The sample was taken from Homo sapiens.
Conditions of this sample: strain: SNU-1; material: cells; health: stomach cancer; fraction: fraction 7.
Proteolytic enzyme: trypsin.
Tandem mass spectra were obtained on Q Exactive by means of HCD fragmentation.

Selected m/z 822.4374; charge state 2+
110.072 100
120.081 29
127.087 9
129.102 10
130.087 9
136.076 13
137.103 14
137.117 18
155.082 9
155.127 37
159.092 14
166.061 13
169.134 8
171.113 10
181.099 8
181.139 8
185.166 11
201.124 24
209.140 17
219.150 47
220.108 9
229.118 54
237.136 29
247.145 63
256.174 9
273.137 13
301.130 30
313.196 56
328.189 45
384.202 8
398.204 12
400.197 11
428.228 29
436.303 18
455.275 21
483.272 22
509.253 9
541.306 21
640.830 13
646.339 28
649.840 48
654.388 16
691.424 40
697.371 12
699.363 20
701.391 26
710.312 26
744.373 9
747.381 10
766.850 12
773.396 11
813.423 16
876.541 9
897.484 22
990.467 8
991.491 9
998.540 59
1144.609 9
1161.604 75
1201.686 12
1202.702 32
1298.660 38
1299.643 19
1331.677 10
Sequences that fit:
#1 VFVHYTGWLLDGTK(+8.01) (prob. 0.99)
PTMs: a heavy SILAC label on K14
Chemical formula: C73[13C]6H114N16[15N]2O20
Precursor mass error: +0.2 ppm
Explained intensity: 70%
Backbone bonds with an ion: 11 of 13
Protein: Peptidyl-prolyl cis-trans isomerase FKBP4 (FKBP4, Q02790)
Position in protein: 53-66
Protein's organism: Homo sapiens
Precursor neutral mass: 1642.860 Da
Order taken from the database: V1-F2, G7-W8
Assigned peaks: y(1) = 155.127, y(2) = 256.174, y(3) = 313.196, y(4) = 428.228, y(5) = 541.306, y(6) = 654.388, y(8) = 897.484, y(9) = 998.540, y(10) = 1161.604, y(11) = 1298.660, y(11)(2+) = 649.840, y(12)(2+) = 699.363, b(2) = 247.145, b(4) = 483.272, b(5) = 646.339, b(6) = 747.381, b(8) = 990.467, b(11) = 1331.677, y(1)-H2O = 137.117, y(11)-H2O(2+) = 640.830, a(2) = 219.150, a(4) = 455.275, p-H2O(2+) = 813.423, int LD-CO = 201.124, int VH-CO = 209.140, int LD = 229.118, int VH = 237.136, int HY = 301.130, int FVH = 384.202, int VHY = 400.197, imm. H = 110.072, imm. F = 120.081, imm. Y = 136.076, imm. W = 159.092